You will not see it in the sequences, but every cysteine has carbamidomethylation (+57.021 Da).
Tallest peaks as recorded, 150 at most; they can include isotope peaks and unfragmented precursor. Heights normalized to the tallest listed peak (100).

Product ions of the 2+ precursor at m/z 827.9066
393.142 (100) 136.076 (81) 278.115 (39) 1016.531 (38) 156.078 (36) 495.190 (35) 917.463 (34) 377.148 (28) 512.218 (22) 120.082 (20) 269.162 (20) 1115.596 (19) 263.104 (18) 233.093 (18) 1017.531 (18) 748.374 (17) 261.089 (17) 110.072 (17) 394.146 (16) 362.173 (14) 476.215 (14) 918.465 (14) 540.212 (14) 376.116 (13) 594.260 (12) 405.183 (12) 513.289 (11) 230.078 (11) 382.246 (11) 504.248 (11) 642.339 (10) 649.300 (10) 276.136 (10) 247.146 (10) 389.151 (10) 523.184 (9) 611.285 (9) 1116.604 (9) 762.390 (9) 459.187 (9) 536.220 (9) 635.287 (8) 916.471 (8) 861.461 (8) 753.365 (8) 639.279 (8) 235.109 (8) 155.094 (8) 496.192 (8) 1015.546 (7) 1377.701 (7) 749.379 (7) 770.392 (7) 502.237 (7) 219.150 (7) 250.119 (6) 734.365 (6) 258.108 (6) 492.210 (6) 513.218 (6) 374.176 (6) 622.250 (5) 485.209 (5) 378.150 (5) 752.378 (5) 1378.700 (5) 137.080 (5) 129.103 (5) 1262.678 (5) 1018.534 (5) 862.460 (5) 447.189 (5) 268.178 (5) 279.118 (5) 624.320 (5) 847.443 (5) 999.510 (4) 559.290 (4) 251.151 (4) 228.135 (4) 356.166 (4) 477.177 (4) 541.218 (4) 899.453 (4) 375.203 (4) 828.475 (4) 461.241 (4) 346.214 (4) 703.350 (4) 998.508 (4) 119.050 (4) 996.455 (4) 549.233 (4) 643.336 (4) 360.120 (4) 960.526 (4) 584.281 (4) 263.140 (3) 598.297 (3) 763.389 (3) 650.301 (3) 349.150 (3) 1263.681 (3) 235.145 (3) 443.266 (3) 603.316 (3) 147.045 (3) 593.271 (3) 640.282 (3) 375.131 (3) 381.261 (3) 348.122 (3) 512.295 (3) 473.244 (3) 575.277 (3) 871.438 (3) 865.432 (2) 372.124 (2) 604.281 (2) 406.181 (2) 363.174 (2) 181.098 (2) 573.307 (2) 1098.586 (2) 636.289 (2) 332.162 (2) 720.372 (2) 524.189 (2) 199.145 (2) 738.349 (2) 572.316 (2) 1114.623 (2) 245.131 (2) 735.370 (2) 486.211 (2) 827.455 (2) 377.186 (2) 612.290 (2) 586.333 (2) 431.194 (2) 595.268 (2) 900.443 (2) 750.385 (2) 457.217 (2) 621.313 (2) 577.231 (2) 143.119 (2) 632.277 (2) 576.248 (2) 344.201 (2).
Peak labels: 110.07 immonium H, 120.08 immonium F, 136.08 immonium Y, 137.08 immonium Y isotope, 156.08 y(1), 199.15 internal VV, 219.15 internal FV-CO, 230.08 internal ND, 235.11 internal DF-CO, 245.13 internal ML, 247.15 internal FV, 250.12 a(2), 251.15 y(2)-H2O, 258.11 internal QE, 261.09 b(2)-NH3, 263.10 internal DF, 269.16 y(2), 276.14 internal FQ, 278.12 b(2), 279.12 b(2) isotope, 346.21 internal FVV, 356.17 internal EML-H2O, 362.17 internal DFV, 363.17 internal DFV isotope, 374.18 internal EML, 375.13 b(3)-H2O, 375.20 internal VFQ, 376.12 b(3)-NH3, 377.15 internal NDF, 377.19 y(6)-NH3++, 378.15 internal NDF isotope, 382.25 y(3), 389.15 internal QEM, 393.14 b(3), 394.15 b(3) isotope, 461.24 internal DFVV, 476.22 internal NDFV, 502.24 internal QEML, 504.25 internal VFQE, 512.22 a(4), 513.22 a(4) isotope, 513.29 y(4), 523.18 b(4)-NH3, 524.19 b(4)-NH3 isotope, 536.22 internal FQEM, 540.21 b(4), 541.22 b(4) isotope, 611.29 a(5), 612.29 a(5) isotope, 622.25 b(5)-NH3, 624.32 y(5)-H2O, 639.28 b(5), 640.28 b(5) isotope, 642.34 y(5), 643.34 y(5) isotope, 738.35 b(6), 752.38 y(6)-H2O, 753.37 y(6)-NH3, 770.39 y(6), 899.45 y(7)-H2O, 900.44 y(7)-NH3, 917.46 y(7), 918.47 y(7) isotope, 996.46 b(8)-NH3, 998.51 y(8)-H2O, 999.51 y(8)-NH3, 1016.53 y(8), 1017.53 y(8) isotope, 1018.53 y(8) 2nd isotope, 1098.59 y(9)-NH3, 1115.60 y(9), 1116.60 y(9) isotope, 1262.68 y(10), 1263.68 y(10) isotope, 1377.70 y(11), 1378.70 y(11) isotope
Best match: YNDFVVFQEMLLH
Estimated probability: 99%
Lower-ranked matches: -
PTMs: none | Molecular formula: C78H111N17O21S | Intensity explained: 72% | Protein: Sorting nexin-8 (SNX8, Q9Y5X2) | Location: 110-122 | Neutral mass: 1653.799 Da

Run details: The sample is from Homo sapiens. Fragmentation was carried out by HCD.